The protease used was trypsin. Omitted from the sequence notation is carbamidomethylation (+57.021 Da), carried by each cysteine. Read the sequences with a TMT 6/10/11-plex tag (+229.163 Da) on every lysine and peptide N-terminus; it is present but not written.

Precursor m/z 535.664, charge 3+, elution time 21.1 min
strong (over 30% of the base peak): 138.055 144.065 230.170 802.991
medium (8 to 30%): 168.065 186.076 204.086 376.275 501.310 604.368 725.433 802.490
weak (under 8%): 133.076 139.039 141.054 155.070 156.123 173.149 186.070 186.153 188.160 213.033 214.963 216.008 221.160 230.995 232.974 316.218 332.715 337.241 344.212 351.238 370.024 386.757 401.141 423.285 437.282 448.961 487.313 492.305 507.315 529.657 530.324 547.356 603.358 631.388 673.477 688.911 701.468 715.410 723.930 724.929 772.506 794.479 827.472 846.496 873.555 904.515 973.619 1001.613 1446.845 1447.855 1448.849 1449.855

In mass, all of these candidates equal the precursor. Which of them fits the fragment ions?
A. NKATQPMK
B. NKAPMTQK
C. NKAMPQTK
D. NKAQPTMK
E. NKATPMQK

Option: A; peptide: NKATQPMK. Matches (b and y ions) = 14 for A, 8 for B, 8 for C, 9 for D and 10 for E.

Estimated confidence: 0.98
Fragment annotation:
| m/z | ion |
|---|---|
| 376.275 | y1 +K |
| 507.315 | y2 +M |
| 604.368 | y3 +P |
| 904.515 | y6 +ATQ |
| 631.388 | y7++ +K |
| 344.212 | b1 +N |
| 701.468 | b2 +K |
| 351.238 | b2++ |
| 772.506 | b3 +A |
| 386.757 | b3++ |
| 873.555 | b4 +T |
| 437.282 | b4++ |
| 1001.613 | b5 +Q |
| 501.310 | b5++ |
| 492.305 | b5-H2O++ |
| 316.218 | a1 |
| 673.477 | a2 |
| 973.619 | a5 |
| 529.657 | p-H2O+++ |
| 802.991 | p++ |
| 230.170 | tag ion |